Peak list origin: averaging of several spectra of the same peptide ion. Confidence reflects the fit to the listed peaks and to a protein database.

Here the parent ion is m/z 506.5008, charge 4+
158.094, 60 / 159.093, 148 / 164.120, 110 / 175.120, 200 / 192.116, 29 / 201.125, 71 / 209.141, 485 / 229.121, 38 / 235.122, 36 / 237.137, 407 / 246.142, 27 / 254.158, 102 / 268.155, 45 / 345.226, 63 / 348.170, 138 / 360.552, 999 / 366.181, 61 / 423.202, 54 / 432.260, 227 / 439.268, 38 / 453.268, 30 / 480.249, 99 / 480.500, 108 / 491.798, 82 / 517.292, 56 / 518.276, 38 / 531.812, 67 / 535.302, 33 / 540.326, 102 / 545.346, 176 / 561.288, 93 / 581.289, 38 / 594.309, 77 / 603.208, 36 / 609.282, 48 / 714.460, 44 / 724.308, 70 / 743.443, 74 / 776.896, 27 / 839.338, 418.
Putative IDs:
#1 HVEGWDDPRM(+57.02)PTISGLR	0.99
Mods: carbamidomethylation on M10 | Chemical formula: C87H135N27O27S | Bonds covered: 11 of 16 | From protein: Glutamine--tRNA ligase (glnS, P00962) | Taxon: Escherichia coli | Order not shown by the fragments: H1-V2, P8-M10, P11-T12, G15-L16
Identified fragments:
158.094, 60 = y1-NH3 / 159.093, 148 = imm. W / 164.120, 110 = none / 175.120, 200 = y1 / 192.116, 29 = none / 201.125, 71 = IS internal / 209.141, 485 = a2 / 229.121, 38 = VE internal / 235.122, 36 = none / 237.137, 407 = b2 / 246.142, 27 = none / 254.158, 102 = none / 268.155, 45 = none / 345.226, 63 = y3 / 348.170, 138 = b3-H2O / 360.552, 999 = none / 366.181, 61 = b3 / 423.202, 54 = b4 / 432.260, 227 = y4 / 439.268, 38 = none / 453.268, 30 = none / 480.249, 99 = none / 480.500, 108 = none / 491.798, 82 = none / 517.292, 56 = none / 518.276, 38 = none / 531.812, 67 = none / 535.302, 33 = y9-H2O++ / 540.326, 102 = none / 545.346, 176 = y5 / 561.288, 93 = none / 581.289, 38 = a5 / 594.309, 77 = none / 603.208, 36 = none / 609.282, 48 = b5 / 714.460, 44 = none / 724.308, 70 = b6 / 743.443, 74 = y7 / 776.896, 27 = none / 839.338, 418 = b7.

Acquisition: The origin of the sample is Escherichia coli. Precursors were fragmented using HCD.